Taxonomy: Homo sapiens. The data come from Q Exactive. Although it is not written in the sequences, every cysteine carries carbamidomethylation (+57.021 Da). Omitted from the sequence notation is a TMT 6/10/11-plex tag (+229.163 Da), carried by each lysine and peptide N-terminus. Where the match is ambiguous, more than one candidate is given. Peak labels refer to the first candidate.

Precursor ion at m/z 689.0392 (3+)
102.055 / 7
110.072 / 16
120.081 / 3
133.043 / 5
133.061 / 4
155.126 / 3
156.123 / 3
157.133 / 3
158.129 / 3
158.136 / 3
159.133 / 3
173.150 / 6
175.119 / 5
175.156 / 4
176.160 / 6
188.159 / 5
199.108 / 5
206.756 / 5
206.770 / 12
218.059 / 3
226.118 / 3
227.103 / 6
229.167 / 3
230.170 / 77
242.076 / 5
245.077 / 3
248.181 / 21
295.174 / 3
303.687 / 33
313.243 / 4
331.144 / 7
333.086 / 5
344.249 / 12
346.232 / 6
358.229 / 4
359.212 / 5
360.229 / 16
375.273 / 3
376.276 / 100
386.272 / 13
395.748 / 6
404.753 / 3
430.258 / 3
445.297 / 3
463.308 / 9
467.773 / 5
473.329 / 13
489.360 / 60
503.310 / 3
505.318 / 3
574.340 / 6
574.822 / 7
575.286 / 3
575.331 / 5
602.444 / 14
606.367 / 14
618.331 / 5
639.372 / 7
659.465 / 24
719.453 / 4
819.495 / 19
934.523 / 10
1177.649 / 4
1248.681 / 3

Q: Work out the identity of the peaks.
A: y1 (376.276), y2 (489.360), y3 (602.444), y4 (659.465), y5 (819.495), y6 (934.523), y9 (1177.649), y10 (1248.681), b1 (386.272), b2-H2O (505.318), b3-H3PO4 (606.367), b3-H3PO4++ (303.687), b4-H3PO4 (719.453), b4-H3PO4++ (360.229), b5-H3PO4++ (395.748), b9-H3PO4++ (574.822), int(CG) (218.059), int(CGL) (331.144), int(DCG) (333.086), imm H (110.072), imm C(cam) (133.043), intact tag (230.170), b9-H3PO4++ M+1 (575.331)

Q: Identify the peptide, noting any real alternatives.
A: RHT[Phospho]IASGVDCGLLK, secure, 99%

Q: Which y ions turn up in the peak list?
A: y1, y2, y3, y4, y5, y6, y9 and y10.

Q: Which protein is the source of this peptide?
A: Suppressor APC domain-containing protein 2 (SAPCD2, Q86UD0), residues 217 to 230.